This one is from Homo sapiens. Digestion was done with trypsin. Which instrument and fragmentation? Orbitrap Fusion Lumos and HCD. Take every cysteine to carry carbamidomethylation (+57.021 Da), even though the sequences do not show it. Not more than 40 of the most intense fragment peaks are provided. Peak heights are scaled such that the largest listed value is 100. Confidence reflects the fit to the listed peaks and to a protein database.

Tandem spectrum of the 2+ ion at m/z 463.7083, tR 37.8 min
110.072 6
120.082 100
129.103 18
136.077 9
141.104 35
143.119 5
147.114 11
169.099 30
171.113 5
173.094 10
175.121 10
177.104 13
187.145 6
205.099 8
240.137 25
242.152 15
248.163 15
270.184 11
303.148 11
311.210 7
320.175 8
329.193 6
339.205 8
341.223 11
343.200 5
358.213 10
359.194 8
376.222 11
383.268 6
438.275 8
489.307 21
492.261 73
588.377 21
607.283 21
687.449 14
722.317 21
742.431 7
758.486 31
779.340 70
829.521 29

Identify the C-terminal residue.
Residue: glycine (G).

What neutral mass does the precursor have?
A neutral mass of 925.402 Da follows from (m/z − 1.00728) × 2.

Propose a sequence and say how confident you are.
FGDDYRPG - 0.99

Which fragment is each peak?
y2+ (173.094), y3+ (329.193), y4+ (492.261), y5+ (607.283), y6+ (722.317), y7+ (779.340), b2+ (205.099), a2+ (177.104), YR internal (320.175), imm. F (120.082), imm. Y (136.077)